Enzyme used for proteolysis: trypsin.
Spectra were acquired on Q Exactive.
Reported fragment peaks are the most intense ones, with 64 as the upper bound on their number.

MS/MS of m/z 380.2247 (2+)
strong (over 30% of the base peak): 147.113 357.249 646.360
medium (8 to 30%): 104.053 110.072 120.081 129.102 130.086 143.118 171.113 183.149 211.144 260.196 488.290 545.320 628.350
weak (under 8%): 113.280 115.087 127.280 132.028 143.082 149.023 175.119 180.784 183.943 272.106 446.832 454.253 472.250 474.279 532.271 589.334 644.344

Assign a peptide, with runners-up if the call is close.
IGTMPLK
Confidence: secure

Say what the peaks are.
[(104.053, "imm M"), (129.102, "y1-H2O"), (130.086, "y1-NH3"), (143.118, "a2"), (147.113, "y1"), (171.113, "b2"), (183.149, "int. PL-CO"), (211.144, "int. PL"), (260.196, "y2"), (357.249, "y3"), (488.290, "y4"), (589.334, "y5"), (628.350, "y6-H2O"), (646.360, "y6")]

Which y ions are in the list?
y1, y2, y3, y4, y5 and y6.